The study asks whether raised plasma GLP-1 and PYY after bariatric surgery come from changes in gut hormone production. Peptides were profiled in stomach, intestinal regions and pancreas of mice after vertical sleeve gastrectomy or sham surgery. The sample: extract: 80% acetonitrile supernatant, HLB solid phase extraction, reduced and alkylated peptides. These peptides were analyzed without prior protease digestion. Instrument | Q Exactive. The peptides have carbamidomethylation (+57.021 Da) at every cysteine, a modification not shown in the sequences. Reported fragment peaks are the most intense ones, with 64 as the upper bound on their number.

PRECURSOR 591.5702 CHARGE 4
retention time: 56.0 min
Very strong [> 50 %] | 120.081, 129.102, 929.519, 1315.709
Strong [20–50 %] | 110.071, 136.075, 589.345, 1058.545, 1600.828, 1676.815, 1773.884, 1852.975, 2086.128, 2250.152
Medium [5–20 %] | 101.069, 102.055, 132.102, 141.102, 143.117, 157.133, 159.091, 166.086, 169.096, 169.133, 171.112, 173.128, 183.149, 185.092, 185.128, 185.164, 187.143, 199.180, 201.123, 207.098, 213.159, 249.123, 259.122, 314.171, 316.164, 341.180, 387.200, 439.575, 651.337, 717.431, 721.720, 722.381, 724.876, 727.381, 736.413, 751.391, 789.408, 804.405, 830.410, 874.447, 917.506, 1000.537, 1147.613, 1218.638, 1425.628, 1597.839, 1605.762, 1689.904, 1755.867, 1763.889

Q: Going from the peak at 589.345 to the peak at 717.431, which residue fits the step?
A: Here the gap is 128.086, a match for lysine (K) with its residue mass of 128.095.

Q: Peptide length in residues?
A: Residues: 22.

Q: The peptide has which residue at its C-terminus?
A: Phenylalanine (F).

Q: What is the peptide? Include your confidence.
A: ISTGLKYPGMPAFAPDKPGRIF
Confidence in the match: 0.99
Other contenders: none

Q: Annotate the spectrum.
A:
120.081	imm(F)
136.075	imm(Y)
141.102	internal-PA-28
143.117	internal-GL-28
166.086	y_1
169.096	internal-PA
171.112	internal-GL
173.128	a_2
201.123	b_2
316.164	internal-PAF
341.180	b_4-18
387.200	internal-PAFA
589.345	y_5
717.431	y_6
721.720	y_20^3
917.506	b_9
929.519	y_8
1147.613	y_10
1315.709	y_12
1600.828	y_15
1763.889	y_16
2250.152	y_21

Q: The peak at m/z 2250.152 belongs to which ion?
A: m/z 2250.152 is labelled y_21, which refers to the last 21 residues (STGLKYPGMPAFAPDKPGRIF), charge 1+.

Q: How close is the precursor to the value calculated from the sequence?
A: Theoretical m/z 591.5700; mass error +0.4 ppm.

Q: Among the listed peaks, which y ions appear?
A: y1, y5, y6, y8, y10, y12, y15, y16, y20 and y21.

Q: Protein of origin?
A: Serum paraoxonase/lactonase 3 (Pon3, Q62087), residues 65 to 86.